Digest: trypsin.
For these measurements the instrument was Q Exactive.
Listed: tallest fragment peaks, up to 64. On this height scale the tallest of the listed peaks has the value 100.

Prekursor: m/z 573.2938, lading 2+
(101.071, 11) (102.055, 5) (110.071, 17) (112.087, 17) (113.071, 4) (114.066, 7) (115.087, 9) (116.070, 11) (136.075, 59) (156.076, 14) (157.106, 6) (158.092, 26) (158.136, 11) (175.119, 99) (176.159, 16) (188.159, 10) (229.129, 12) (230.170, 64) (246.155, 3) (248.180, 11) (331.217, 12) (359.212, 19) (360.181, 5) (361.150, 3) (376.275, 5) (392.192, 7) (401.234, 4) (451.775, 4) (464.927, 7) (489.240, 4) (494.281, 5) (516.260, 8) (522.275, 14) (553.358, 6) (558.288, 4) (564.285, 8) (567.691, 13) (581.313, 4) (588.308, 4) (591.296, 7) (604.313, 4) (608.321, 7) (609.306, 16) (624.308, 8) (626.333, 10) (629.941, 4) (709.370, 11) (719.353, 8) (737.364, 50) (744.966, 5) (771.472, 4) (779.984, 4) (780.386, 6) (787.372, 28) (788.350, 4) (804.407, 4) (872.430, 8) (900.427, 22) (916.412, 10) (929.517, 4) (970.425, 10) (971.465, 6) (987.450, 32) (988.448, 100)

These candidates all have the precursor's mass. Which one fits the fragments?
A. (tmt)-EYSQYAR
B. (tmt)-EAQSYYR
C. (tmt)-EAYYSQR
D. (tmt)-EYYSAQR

It is A, (tmt)-EYSQYAR. Count of matched b and y ions: 10 for A, 4 for B, 4 for C and 6 for D.

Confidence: confident, 99%
Fragment matches: 101.071 imm(Q); 102.055 imm(E); 112.087 imm(R-NH3); 136.075 imm(Y); 157.106 y1-H2O; 158.092 y1-NH3; 175.119 y1; 229.129 y2-NH3; 230.170 cleaved tag; 246.155 y2; 331.217 a1; 359.212 b1; 392.192 y3-NH3; 494.281 a2; 522.275 b2; 564.285 parent-H2O++; 581.313 a3; 591.296 b3-H2O; 609.306 b3; 624.308 y5; 709.370 a4; 719.353 b4-H2O; 737.364 b4; 787.372 y6; 872.430 a5; 900.427 b5; 971.465 b6